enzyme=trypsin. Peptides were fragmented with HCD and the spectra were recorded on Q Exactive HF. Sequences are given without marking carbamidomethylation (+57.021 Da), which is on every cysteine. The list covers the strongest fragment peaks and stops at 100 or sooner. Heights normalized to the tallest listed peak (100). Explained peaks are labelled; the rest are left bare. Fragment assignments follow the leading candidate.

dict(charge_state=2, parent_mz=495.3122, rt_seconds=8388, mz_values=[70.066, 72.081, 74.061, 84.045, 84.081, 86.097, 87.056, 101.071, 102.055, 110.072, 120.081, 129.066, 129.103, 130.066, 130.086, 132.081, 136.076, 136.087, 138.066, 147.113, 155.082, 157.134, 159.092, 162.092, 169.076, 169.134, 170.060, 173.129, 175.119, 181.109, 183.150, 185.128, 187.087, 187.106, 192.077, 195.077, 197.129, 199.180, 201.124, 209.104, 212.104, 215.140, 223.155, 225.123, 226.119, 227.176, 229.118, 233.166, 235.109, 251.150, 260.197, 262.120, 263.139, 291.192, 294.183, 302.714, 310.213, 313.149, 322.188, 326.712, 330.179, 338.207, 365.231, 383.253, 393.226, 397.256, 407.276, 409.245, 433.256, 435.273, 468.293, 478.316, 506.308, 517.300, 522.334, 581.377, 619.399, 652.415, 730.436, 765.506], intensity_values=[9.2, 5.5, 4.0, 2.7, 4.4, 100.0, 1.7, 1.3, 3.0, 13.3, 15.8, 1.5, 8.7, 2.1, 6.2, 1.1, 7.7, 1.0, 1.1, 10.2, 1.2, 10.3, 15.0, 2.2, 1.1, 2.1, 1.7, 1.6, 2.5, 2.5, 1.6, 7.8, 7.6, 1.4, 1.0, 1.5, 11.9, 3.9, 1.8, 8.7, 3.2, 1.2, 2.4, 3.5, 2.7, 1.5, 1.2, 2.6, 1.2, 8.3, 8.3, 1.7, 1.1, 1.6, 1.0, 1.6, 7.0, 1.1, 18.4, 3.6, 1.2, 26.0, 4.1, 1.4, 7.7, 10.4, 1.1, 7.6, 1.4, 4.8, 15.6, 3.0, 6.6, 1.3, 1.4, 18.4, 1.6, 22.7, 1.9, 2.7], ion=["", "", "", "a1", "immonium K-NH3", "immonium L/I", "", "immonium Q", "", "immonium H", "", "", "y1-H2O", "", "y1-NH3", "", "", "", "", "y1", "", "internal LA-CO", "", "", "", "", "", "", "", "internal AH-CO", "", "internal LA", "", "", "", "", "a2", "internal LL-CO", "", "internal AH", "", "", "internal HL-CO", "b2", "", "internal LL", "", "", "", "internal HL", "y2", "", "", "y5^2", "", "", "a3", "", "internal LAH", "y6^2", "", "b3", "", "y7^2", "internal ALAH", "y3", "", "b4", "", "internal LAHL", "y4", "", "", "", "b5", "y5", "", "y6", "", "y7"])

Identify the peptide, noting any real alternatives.
[Gln->pyro-Glu]-QLLALAHLK
Confidence: almost certain